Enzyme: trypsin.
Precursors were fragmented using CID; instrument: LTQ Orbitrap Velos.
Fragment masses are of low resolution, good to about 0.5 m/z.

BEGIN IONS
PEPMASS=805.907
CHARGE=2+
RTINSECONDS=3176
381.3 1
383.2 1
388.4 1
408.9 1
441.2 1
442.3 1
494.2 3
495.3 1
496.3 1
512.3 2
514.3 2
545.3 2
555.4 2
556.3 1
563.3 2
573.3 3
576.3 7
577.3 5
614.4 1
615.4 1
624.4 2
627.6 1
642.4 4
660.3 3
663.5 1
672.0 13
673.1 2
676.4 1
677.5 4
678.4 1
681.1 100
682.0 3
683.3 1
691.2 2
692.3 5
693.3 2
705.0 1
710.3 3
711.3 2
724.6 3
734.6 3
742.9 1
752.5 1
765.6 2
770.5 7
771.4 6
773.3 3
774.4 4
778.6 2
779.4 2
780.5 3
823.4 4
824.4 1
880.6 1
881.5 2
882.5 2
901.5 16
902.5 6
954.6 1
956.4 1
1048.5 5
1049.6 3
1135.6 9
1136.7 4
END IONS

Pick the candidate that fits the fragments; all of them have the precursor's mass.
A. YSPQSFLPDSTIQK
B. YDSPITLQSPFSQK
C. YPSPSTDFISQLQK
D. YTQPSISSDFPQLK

YSPQSFLPDSTIQK (A).

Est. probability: 99%
Peak identities: 576.3 (y5); 901.5 (y8); 1048.5 (y9); 1135.6 (y10); 681.1 (y12^2+); 710.3 (b6); 823.4 (b7); 770.5 (y7-H2O); 672.0 (y12-H2O^2+); 545.3 (b5-H2O); 692.3 (b6-H2O); 711.3 (b6 M+1); 824.4 (b7 M+1); 1049.6 (y9 M+1); 1136.7 (y10 M+1)